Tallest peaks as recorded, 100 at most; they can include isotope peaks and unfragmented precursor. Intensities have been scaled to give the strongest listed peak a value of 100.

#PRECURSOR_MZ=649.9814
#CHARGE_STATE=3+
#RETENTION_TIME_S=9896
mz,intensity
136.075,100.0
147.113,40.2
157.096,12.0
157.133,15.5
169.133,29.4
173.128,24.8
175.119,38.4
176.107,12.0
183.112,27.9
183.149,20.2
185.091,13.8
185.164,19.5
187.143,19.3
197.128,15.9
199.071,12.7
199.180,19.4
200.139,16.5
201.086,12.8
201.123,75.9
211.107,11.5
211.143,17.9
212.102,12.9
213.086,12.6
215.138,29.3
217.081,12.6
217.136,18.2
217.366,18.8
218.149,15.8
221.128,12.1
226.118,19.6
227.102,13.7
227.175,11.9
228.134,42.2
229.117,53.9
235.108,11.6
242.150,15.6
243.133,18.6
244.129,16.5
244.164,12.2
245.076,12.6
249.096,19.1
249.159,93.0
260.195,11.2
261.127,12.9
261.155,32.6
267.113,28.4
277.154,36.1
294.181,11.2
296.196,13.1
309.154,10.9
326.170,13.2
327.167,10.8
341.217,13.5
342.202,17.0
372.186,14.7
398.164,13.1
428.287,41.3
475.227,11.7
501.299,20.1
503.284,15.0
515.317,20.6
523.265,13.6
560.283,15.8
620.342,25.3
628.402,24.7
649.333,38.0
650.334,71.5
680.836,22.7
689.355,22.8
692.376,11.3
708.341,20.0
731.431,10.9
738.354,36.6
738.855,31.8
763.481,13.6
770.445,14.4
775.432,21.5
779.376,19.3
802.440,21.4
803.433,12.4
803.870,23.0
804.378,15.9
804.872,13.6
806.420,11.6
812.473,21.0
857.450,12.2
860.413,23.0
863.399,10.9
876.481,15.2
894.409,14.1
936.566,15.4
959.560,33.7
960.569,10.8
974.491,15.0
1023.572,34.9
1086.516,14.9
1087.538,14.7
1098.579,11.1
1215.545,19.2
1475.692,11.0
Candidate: LDLMDEGTDARDILENK, 99%
Modifications: none
Formula: C80H134N22O32S
Precursor mass error: -1.6 ppm
Matched intensity: 21%
Cleavages seen: 7 of 16
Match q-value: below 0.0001
Peak identities:
147.113	y(1)
201.123	a(2)
211.107	b(2)-H2O
229.117	b(2)
244.129	y(2)-NH3
261.155	y(2)
342.202	b(3)
372.186	y(3)-H2O
503.284	y(4)
680.836	y(12)++
738.354	y(13)++
738.855	y(13)++ isotope
803.870	y(14)++
804.378	y(14)++ isotope
804.872	y(14)++ 2nd isotope
860.413	y(15)++
1475.692	y(13)

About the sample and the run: The sample under study is from Danio rerio. Experimental condition: material: whole brain homogenate. Protease: trypsin. Run on Q Exactive.